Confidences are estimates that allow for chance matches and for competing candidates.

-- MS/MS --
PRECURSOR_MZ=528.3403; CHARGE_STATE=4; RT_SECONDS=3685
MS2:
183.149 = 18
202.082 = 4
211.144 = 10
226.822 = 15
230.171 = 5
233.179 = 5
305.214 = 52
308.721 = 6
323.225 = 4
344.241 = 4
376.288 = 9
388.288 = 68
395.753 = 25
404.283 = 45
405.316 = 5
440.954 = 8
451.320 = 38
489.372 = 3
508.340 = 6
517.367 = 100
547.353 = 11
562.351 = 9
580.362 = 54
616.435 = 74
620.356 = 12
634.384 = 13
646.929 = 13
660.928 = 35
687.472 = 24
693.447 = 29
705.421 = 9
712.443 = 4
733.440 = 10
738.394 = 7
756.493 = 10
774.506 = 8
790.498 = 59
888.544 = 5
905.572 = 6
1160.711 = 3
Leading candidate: [TMTpro]-VIVASNK[TMTpro]PLEK[TMTpro], almost certain, 99%
Formula: C78[13C]21H171N17[15N]6O25
Calculated mass: 2109.3343 Da
Explained intensity: 79%
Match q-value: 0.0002
Organism: Bdellovibrio bacteriovorus
Fragment annotation: 183.149 [int PL-CO] | 202.082 [int SN] | 211.144 [int PL] | 305.214 [whole tag] | 376.288 [a1+] | 395.753 [y4++] | 404.283 [b1+] | 451.320 [y1+] | 489.372 [a2+] | 517.367 [b2+] | 547.353 [int NK[TMTpro]] | 562.351 [y2-H2O+] | 580.362 [y2+] | 616.435 [b3+] | 634.384 [int SNK[TMTpro]] | 660.928 [b7++] | 687.472 [b4+] | 693.447 [y3+] | 705.421 [int ASNK[TMTpro]] | 712.443 [y7++] | 756.493 [b5-H2O+] | 774.506 [b5+] | 790.498 [y4+] | 888.544 [b6+]

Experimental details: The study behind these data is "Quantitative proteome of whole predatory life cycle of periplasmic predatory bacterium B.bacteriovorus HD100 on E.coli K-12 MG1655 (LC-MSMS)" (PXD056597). Source organism: Bdellovibrio bacteriovorus HD100. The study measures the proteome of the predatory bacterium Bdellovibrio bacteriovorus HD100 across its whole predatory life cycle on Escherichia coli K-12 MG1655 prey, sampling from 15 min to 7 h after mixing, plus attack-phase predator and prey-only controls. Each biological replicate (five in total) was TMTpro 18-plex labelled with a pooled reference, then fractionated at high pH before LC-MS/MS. Sample conditions: strain: HD100 and K-12 MG1655; material: cell pellet; genotype: wild type; medium: Ca/HEPES buffer. Enzyme used for proteolysis: trypsin. Analysis was carried out on Orbitrap Fusion Lumos.